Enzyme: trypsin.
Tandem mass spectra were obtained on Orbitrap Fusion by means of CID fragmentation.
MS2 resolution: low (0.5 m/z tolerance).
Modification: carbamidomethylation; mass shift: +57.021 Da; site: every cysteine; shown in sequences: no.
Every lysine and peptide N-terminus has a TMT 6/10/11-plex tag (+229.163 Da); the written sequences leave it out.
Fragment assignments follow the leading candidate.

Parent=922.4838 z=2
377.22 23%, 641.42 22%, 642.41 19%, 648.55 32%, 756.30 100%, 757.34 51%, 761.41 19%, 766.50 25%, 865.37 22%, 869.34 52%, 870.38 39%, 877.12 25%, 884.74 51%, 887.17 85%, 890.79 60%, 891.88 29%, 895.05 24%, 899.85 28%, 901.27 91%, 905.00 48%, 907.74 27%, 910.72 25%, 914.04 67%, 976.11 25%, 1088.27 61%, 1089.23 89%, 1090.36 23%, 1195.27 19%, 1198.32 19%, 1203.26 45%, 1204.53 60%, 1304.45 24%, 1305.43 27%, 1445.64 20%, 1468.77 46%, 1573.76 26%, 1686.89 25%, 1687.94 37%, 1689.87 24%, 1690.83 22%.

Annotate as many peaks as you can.
1088.27 y_9; 1203.26 y_10; 1304.45 y_11; 377.22 b_1; 756.30 b_4; 869.34 b_5; 914.04 parent-NH3 2+; 757.34 b_4 iso1

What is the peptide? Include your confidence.
1) FYTDLNGYQIQPR (confidence 0.98)

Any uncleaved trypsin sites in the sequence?
It has none.